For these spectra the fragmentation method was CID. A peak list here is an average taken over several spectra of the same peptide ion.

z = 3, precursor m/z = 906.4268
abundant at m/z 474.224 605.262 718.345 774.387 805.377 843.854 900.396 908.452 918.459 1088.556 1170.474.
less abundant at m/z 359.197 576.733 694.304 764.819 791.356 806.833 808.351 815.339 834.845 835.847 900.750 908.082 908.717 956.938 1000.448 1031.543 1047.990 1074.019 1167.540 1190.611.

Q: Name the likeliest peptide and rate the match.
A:
* EHDNVVNC(cam)TTPNFTGIISLMDPSR, very high

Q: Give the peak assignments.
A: 359.197 = y3; 474.224 = y4; 576.733 = b10-H2O++; 605.262 = y5; 694.304 = b6; 718.345 = y6; 764.819 = b13++; 774.387 = y14++; 805.377 = y7; 806.833 = b14-NH3++; 808.351 = b7; 815.339 = b14++; 834.845 = b15-H2O++; 843.854 = b15++; 900.396 = b16++; 900.750 = parent-NH3+++; 918.459 = y8; 956.938 = b17++; 1000.448 = b18++; 1031.543 = y9; 1047.990 = b19-H2O++; 1088.556 = y10; 1170.474 = b10

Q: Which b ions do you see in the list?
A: b6, b7, b10, b13, b14, b15, b16, b17 and b18.

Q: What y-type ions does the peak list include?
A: y3, y4, y5, y6, y7, y8, y9, y10 and y14.

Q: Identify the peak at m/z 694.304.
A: The m/z 694.304 peak is b6, meaning the first 6 residues (EHDNVV), charge 1+.